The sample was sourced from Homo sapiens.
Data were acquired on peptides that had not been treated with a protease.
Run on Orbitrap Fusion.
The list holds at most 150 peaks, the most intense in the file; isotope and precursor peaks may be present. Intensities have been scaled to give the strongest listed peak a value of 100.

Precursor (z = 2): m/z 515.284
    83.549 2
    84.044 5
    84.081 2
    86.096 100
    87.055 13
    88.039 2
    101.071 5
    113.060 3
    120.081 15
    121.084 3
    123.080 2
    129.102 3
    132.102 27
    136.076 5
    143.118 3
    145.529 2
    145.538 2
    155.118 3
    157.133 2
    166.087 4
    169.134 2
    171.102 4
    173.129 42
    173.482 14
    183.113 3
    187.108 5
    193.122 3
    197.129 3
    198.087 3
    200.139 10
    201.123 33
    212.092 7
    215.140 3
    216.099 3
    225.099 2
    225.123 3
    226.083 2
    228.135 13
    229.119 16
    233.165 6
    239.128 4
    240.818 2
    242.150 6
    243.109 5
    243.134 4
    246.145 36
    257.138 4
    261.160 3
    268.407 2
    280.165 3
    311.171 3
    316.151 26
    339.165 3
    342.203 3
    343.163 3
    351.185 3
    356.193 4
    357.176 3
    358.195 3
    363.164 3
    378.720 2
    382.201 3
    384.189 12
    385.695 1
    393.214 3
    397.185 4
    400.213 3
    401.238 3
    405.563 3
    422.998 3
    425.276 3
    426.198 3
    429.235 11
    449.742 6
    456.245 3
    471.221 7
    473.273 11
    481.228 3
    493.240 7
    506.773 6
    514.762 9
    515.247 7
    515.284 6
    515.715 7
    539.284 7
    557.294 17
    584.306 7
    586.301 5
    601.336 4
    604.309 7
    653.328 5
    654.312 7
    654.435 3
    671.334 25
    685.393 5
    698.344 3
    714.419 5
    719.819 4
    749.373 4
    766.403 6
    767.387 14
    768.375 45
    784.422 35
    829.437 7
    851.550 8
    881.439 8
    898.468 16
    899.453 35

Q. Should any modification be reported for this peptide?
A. No, there is none to report.

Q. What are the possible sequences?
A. SLDLQNINL
ID confidence: 99%

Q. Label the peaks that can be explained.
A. 132.102: y1; 246.145: y2; 473.273: y4; 601.336: y5; 714.419: y6; 829.437: y7; 201.123: b2; 316.151: b3; 429.235: b4; 557.294: b5; 671.334: b6; 784.422: b7; 898.468: b8; 228.135: y2-H2O; 229.119: y2-NH3; 342.203: y3-NH3; 456.245: y4-NH3; 584.306: y5-NH3; 183.113: b2-H2O; 539.284: b5-H2O; 653.328: b6-H2O; 654.312: b6-NH3; 766.403: b7-H2O; 767.387: b7-NH3; 881.439: b8-NH3; 173.129: a2; 401.238: a4; 506.773: p-NH3++; 515.284: p++; 242.150: int(LQ); 243.109: int(QN); 356.193: int(LQN); 357.176: int(DLQ); 471.221: int(DLQN); 84.044: Q-NH3 immonium; 86.096: L/I immonium; 87.055: N immonium; 88.039: D immonium; 101.071: Q immonium

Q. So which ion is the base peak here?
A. That's L/I immonium at m/z 86.096, in other words the immonium ion of leucine or isoleucine.

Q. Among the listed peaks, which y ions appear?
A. y1, y2, y4, y5, y6 and y7.

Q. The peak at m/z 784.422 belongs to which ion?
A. The ion observed at m/z 784.422 is b7. It represents the first 7 residues (SLDLQNI), charge 1+.